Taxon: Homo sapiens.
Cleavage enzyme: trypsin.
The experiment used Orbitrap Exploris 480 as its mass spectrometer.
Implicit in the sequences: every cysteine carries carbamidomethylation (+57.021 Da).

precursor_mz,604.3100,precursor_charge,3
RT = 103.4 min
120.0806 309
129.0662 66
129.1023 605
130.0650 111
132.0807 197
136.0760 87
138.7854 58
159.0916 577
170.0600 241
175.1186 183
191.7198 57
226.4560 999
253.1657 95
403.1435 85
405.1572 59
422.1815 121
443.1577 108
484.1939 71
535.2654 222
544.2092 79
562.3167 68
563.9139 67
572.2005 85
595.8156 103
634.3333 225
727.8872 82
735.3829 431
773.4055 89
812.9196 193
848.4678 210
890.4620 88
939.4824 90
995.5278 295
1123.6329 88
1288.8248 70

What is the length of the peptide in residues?
Residues: 15.

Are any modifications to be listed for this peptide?
Negative.

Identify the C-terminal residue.
Arginine, symbol R.

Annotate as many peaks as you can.
* 120.0806 = Imm-F
* 159.0916 = Imm-W
* 175.1186 = y1
* 403.1435 = internal GTDE
* 405.1572 = y3-NH3
* 422.1815 = y3
* 535.2654 = y4
* 562.3167 = y9 2+
* 634.3333 = y5
* 735.3829 = y6
* 812.9196 = y14 2+
* 848.4678 = y7
* 995.5278 = y8
* 1123.6329 = y9

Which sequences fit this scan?
WGTDEVKFLTVLCSR 99%

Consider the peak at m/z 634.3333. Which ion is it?
Assignment for m/z 634.3333: y5, i.e. the last 5 residues (VLCSR), charge 1+.

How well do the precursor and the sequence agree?
Calculated m/z: 604.3101; error: -0.1 ppm.

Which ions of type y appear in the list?
y1, y3, y4, y5, y6, y7, y8, y9 and y14.